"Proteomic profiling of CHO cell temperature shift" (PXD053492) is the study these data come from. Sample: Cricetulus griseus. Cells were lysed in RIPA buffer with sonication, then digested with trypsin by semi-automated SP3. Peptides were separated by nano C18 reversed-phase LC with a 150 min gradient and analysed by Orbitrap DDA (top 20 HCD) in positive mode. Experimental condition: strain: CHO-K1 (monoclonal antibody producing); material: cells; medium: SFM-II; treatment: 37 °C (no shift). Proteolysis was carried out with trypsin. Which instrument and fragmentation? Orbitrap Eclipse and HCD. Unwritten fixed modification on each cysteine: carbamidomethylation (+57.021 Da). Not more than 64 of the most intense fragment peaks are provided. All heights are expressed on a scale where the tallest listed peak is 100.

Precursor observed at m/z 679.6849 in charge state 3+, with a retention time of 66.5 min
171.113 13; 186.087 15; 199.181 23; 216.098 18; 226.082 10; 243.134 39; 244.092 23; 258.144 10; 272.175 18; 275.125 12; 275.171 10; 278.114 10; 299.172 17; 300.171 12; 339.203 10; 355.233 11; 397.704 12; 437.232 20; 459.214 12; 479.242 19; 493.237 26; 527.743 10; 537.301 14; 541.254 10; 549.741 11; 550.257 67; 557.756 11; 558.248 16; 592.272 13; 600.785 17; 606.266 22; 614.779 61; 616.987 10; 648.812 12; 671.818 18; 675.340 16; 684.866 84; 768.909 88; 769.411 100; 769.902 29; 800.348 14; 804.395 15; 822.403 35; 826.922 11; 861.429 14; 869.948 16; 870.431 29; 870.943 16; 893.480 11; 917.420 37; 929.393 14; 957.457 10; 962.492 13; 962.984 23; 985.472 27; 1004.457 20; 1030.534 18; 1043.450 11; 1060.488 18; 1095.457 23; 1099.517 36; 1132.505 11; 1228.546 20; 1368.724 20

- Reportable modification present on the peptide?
  No.

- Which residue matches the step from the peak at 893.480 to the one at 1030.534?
  Observed 137.054, residue mass 137.059, matched to histidine (H).

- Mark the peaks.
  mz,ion
275.171,y2 +QK
537.301,y4 +VY
893.480,y7 +QLD
1030.534,y8 +H
1368.724,y11 +PLQ
684.866,y11 2+
768.909,y13 2+ +PA
869.948,y15 2+ +SD
962.492,y17 2+ +GQ
171.113,b2 +LG
299.172,b3 +Q
258.144,y2-NH3
861.429,y15-NH3 2+
339.203,PLQ internal
769.411,y13 2+ isotope

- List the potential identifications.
  LGQSDPAPLQHQLDVYQK [very strong]

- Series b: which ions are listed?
  b2 and b3.

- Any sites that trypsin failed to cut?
  Missed cleavages: none.